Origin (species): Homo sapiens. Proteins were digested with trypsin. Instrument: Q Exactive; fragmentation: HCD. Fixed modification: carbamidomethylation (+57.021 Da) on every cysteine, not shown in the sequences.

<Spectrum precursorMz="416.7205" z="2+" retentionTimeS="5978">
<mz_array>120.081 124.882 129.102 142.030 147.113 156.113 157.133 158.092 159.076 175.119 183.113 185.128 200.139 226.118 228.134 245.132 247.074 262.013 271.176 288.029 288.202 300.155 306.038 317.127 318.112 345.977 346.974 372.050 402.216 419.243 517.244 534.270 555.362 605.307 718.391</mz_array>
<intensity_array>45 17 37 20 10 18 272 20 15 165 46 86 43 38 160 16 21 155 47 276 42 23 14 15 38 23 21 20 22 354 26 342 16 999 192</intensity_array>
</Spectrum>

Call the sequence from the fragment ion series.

The neutral mass calculated from the precursor m/z 416.7205 and charge 2+ is 831.426 Da.

Series: y; read from: C-terminus; start: water plus a proton (19.018):
y1 175.119: +156.101 = R
y2 288.202: +113.083 = L/I
y3 419.243: +131.041 = M
y4 534.270: +115.027 = D
y5 605.307: +71.037 = A
y6 718.391: +113.084 = L/I
Last y ion to whole peptide (MH+): 114.04 = perhaps N, or G + G

Putting the steps together: [114.04 Da]LADMLR. This is not a full sequence. Each L may be isoleucine.

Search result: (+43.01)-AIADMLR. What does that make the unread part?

(+43.01)-A accounts for the 114.04 gap (calc. 114.043).
Total: 831.427 Da calculated, 831.426 Da from the precursor.

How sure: highly likely, 90%
Peak annotations: 175.12 y1, 288.20 y2, 419.24 y3, 534.27 y4, 605.31 y5, 718.39 y6, 228.13 b2, 158.09 y1-NH3, 402.22 y3-NH3, 517.24 y4-NH3, 200.14 a2, 271.18 a3, 157.13 IA-CO internal, 185.13 IA internal, 245.13 ML internal, 247.07 DM internal, 300.16 IAD internal, 318.11 ADM internal